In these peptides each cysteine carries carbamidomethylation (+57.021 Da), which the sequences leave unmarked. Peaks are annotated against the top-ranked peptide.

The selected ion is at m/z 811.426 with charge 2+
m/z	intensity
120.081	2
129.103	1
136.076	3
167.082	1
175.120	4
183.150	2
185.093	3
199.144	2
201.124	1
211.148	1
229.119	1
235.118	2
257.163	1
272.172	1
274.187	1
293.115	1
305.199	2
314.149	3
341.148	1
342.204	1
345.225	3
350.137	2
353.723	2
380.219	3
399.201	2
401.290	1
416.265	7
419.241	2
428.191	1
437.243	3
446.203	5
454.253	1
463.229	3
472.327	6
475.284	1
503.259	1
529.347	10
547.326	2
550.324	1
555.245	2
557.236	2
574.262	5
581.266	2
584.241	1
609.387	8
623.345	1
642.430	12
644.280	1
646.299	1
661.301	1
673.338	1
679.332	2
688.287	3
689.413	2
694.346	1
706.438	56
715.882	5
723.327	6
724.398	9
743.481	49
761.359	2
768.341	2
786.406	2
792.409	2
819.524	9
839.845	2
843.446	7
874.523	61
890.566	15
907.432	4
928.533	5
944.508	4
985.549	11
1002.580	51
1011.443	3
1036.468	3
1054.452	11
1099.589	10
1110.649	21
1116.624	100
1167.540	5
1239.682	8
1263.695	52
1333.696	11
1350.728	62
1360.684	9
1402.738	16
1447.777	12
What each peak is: y1 +R 175.12, y2 +V 274.19, y3 +A 345.23, y4 +A 416.27, y5 +L 529.35, y6 +L 642.43, y7 +T 743.48, y8 +M 874.52, y9 +Q 1002.58, y10 +N 1116.62, y11 +F 1263.70, y12 +S 1350.73, y13 +P 1447.78, y13^2+ 724.40, y2-NH3 257.16, y9-NH3 985.55, y10-NH3 1099.59, y11-H2O^2+ 623.35, y12-NH3 1333.70, y13-NH3^2+ 715.88, b4-H2O 341.15, internal SP-H2O 167.08, internal SP 185.09, internal PSFN 446.20, internal PSFNQ 574.26, Imm-F 120.08
Candidates, best first: {"SSPSFNQMTLLAAVR": "99%"}
Monoisotopic mass: 1620.8294 Da | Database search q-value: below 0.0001 | Stretches of unproven order: none

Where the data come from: The study's record names Homo sapiens and Toxoplasma gondii RH. Conditions of this sample: strain: RH AP2XII-1 mAID / AP2XI-2 mAID; material: infected human foreskin fibroblast cells; genotype: AP2XII-1 and AP2XI-2 conditional double knockdown (auxin-inducible degron); treatment: indole-3-acetic acid (AP2 depletion); time: 48 h; medium: DMEM with 10% fetal bovine serum. Protein digestion was performed with trypsin. Instrument used: Q Exactive HF.